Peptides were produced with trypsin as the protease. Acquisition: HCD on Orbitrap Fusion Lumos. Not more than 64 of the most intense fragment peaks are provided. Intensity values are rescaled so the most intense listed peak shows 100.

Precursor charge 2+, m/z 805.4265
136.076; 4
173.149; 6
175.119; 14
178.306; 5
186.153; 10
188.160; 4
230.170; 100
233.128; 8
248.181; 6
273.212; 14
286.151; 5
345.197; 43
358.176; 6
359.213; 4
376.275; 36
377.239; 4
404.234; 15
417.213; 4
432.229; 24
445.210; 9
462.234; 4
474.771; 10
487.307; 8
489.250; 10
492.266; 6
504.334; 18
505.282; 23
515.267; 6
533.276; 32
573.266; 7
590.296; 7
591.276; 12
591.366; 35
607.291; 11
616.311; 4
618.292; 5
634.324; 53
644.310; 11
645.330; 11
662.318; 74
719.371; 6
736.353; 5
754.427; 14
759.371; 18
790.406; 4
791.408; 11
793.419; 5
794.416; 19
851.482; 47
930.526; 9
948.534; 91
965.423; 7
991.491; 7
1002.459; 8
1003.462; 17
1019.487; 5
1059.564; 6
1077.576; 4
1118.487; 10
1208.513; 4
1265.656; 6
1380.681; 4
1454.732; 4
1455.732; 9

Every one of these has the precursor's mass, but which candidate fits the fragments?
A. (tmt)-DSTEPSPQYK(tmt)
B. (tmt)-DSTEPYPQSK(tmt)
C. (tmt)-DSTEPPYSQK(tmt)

C.

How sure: 0.99
Peak labels:
230.170 → intact tag
948.534 → y6
662.318 → b4
634.324 → a4
851.482 → y5
345.197 → b1
376.275 → y1
591.366 → y3
533.276 → b3
432.229 → b2
505.282 → a3
759.371 → b5
504.334 → y2
404.234 → a2
754.427 → y4
644.310 → b4-H2O
474.771 → y6++
445.210 → internal-PPYS
930.526 → y6-H2O
487.307 → y2-NH3
991.491 → a7
573.266 → internal-PPYSQ
1059.564 → y7-H2O
358.176 → internal-PPY
515.267 → b3-H2O
1265.656 → y9
1019.487 → b7
1077.576 → y7
136.076 → imm(Y)